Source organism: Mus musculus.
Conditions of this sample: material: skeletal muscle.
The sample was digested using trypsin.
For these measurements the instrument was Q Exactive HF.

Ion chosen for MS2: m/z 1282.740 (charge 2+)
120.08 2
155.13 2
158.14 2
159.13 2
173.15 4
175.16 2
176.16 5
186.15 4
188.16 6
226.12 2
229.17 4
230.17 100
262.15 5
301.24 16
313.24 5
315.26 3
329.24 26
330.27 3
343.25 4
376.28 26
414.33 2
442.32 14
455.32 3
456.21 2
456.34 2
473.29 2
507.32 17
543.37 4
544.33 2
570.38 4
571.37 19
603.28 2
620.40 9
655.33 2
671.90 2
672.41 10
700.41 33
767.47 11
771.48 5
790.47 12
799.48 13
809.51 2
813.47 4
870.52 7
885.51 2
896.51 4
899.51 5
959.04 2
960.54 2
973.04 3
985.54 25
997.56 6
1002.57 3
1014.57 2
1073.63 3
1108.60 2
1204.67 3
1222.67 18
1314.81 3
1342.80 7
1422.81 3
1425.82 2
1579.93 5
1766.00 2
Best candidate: (+229.16)-VLEEVADK(+229.16)PQTEFLMK(+229.16)
Certainty: secure
Modified residues: a TMT 6/10/11-plex tag on the N-terminus, a TMT 6/10/11-plex tag on K8 and a TMT 6/10/11-plex tag on K16 | Elemental formula: C108[13C]12H197N22[15N]3O33S | Bonds covered: 14 of 15 | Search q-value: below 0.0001 | Species: Mus musculus | Order not fixed by the main ion series: P9-Q10
Assigned peaks: [(376.28, "y(1)"), (507.32, "y(2)"), (620.40, "y(3)"), (767.47, "y(4)"), (896.51, "y(5)"), (997.56, "y(6)"), (1222.67, "y(8)"), (1579.93, "y(9)"), (790.47, "y(9) 2+"), (1766.00, "y(11)"), (329.24, "b(1)"), (442.32, "b(2)"), (571.37, "b(3)"), (700.41, "b(4)"), (799.48, "b(5)"), (870.52, "b(6)"), (985.54, "b(7)"), (1342.80, "b(8)"), (671.90, "b(8) 2+"), (899.51, "b(12) 2+"), (973.04, "b(13) 2+"), (1108.60, "y(7)-NH3"), (1204.67, "y(8)-H2O"), (301.24, "a(1)"), (414.33, "a(2)"), (543.37, "a(3)"), (672.41, "a(4)"), (771.48, "a(5)"), (1314.81, "a(8)"), (226.12, "PQ internal"), (455.32, "K(+229.16)P internal"), (456.21, "PQTE internal"), (473.29, "DK(+229.16) internal"), (544.33, "ADK(+229.16) internal"), (603.28, "PQTEF internal"), (120.08, "immonium F"), (230.17, "cleaved tag")]